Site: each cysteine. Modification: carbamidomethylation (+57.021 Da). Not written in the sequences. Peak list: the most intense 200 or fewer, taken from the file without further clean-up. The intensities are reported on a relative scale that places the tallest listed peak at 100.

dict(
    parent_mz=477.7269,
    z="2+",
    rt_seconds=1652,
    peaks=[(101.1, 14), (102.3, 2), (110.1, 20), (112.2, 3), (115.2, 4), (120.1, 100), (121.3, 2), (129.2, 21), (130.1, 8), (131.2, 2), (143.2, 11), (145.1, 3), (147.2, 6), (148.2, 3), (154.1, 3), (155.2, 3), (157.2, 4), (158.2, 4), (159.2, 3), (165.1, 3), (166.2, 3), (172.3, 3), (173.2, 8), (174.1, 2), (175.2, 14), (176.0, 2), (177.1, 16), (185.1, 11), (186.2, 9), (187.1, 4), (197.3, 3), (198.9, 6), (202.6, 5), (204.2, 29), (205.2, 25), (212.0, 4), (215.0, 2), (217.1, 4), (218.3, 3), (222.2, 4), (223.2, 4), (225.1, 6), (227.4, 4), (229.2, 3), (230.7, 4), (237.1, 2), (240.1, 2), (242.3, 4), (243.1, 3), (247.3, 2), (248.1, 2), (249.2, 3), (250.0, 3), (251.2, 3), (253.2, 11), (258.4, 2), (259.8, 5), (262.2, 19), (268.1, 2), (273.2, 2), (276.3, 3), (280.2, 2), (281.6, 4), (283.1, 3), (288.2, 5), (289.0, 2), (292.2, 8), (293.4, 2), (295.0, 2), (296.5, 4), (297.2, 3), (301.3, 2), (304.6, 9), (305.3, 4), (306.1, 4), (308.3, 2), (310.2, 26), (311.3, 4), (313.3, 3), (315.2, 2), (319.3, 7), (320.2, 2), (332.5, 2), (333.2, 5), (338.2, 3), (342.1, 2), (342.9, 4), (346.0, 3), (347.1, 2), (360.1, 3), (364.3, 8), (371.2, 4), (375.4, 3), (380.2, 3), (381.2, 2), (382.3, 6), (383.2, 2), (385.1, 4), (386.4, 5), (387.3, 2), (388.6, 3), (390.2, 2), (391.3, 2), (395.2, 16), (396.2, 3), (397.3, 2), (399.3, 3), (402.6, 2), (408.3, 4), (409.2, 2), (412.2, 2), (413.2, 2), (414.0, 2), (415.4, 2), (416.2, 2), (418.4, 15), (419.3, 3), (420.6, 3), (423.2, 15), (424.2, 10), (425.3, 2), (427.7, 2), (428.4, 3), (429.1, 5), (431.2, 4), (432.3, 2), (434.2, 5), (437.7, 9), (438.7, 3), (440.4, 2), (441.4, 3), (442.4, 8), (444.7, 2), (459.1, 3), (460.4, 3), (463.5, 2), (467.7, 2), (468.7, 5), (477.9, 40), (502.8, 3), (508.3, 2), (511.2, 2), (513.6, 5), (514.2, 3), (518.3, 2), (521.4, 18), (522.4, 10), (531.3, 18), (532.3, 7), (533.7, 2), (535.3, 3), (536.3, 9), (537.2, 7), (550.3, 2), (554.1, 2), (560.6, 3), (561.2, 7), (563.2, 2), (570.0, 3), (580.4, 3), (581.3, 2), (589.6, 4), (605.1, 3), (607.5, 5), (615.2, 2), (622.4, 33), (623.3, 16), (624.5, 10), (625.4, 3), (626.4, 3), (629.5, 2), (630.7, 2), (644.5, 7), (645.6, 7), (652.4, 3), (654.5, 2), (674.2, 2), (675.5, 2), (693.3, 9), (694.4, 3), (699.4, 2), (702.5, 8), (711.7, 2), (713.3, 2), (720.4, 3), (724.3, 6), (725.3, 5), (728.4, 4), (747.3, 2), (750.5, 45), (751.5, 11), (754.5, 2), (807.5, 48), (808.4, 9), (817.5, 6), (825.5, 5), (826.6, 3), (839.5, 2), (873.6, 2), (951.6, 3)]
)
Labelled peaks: y1 175.2; a2 177.1; b2 205.2; b3 262.2; y4 or b6 521.4; y5 622.4; y5 iso1 623.3; y6 693.3; y6 iso1 694.4; y7 750.5; y7 iso1 751.5; y8 807.5; y8 iso1 808.4
Match: FGGATSQMR (very high)
Mods: none; Elemental formula: C39H63N13O13S; Matched intensity: 22%; Bonds covered: 5 of 8; Residues whose order the peaks leave open: T5-M8

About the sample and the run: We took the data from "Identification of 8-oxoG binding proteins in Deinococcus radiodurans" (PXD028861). The sample under study is from Deinococcus radiodurans R1 = ATCC 13939 = DSM 20539. The study searches for proteins in Deinococcus radiodurans that preferentially bind RNA carrying the oxidative lesion 8-oxoG. Whole-cell lysates were pulled down with biotinylated RNA oligonucleotides carrying 8-oxoG or unmodified guanine, and the bound proteins were identified by LC-MS/MS and compared between the two baits. Digestion was done with trypsin. The peptide ions were fragmented by HCD. Fragments were measured at unit resolution, so match them within 0.5 m/z.